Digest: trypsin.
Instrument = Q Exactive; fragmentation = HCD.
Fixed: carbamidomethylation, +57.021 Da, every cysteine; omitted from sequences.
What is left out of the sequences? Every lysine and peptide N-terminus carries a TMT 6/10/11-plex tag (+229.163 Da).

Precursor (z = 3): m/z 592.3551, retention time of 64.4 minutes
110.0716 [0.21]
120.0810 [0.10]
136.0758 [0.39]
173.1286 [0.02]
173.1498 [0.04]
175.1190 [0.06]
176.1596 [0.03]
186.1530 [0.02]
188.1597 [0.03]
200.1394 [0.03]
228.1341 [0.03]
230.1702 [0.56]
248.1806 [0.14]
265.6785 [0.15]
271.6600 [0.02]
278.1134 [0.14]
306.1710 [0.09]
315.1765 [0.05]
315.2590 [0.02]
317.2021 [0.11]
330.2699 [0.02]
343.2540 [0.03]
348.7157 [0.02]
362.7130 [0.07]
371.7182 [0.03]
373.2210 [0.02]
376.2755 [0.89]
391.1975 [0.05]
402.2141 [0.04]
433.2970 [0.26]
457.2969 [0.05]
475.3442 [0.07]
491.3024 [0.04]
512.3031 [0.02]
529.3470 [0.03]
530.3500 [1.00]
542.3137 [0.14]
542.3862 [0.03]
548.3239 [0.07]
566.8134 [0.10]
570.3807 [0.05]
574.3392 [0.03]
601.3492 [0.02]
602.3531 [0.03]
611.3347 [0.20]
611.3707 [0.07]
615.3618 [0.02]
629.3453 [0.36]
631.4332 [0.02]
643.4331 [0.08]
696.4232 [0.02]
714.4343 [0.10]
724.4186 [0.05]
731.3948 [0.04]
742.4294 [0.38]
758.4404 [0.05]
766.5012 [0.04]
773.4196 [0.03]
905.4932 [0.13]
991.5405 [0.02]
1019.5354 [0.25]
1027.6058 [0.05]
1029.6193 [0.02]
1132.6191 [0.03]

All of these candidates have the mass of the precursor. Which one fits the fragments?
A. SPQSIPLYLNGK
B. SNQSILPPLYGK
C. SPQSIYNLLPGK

(C)
Matched b and y ions per candidate: 6 for A, 3 for B and 12 for C.

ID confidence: 99%
Labelled peaks:
ion	m/z
y1	376.2755
y2	433.2970
y3	530.3500
y3²⁺	265.6785
y4	643.4331
b1	317.2021
b3	542.3137
b4	629.3453
b5	742.4294
b6	905.4932
b7	1019.5354
b8	1132.6191
b4-H2O	611.3347
b5-H2O	724.4186
a4	601.3492
a5	714.4343
a7	991.5405
NL-CO internal	200.1394
NL internal	228.1341
YN internal	278.1134
IYN internal	391.1975
imm(Y)	136.0758
cleaved tag	230.1702